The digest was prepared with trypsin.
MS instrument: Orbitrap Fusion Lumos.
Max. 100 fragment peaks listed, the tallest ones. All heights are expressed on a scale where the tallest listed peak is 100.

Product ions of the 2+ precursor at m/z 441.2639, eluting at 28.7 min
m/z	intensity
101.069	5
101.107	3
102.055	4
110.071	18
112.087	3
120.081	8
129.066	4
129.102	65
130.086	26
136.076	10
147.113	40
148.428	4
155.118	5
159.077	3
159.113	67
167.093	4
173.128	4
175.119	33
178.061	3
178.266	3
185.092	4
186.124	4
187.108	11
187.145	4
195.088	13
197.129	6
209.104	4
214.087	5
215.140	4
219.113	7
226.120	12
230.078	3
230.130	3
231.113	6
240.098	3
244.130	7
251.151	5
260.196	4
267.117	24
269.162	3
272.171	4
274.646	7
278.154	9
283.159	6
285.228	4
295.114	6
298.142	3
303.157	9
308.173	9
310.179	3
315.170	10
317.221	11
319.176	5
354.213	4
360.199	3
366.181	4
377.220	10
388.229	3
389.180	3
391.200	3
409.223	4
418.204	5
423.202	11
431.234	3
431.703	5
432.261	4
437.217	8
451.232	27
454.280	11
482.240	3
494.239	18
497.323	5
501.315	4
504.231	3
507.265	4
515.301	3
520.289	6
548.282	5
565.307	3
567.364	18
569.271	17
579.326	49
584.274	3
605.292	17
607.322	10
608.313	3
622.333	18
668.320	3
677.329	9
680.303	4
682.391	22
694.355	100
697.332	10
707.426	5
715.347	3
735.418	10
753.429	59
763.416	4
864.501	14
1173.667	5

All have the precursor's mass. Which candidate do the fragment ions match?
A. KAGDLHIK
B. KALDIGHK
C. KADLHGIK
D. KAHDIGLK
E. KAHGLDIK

KADLHGIK, option C.

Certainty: almost certain
Marked peaks: 147.113 -> y1+, 260.196 -> y2+, 317.221 -> y3+, 454.280 -> y4+, 567.364 -> y5+, 682.391 -> y6+, 753.429 -> y7+, 377.220 -> y7++, 315.170 -> b3+, 565.307 -> b5+, 283.159 -> b5++, 622.333 -> b6+, 735.418 -> b7+, 129.102 -> y1-H2O+, 130.086 -> y1-NH3+, 298.142 -> b3-NH3+, 548.282 -> b5-NH3+, 274.646 -> b5-NH3++, 303.157 -> b6-NH3++, 101.107 -> a1+, 707.426 -> a7+, 432.261 -> precursor-H2O++, 308.173 -> internal LHG, 366.181 -> internal DLH, 423.202 -> internal DLHG, 437.217 -> internal ADLH, 110.071 -> H immonium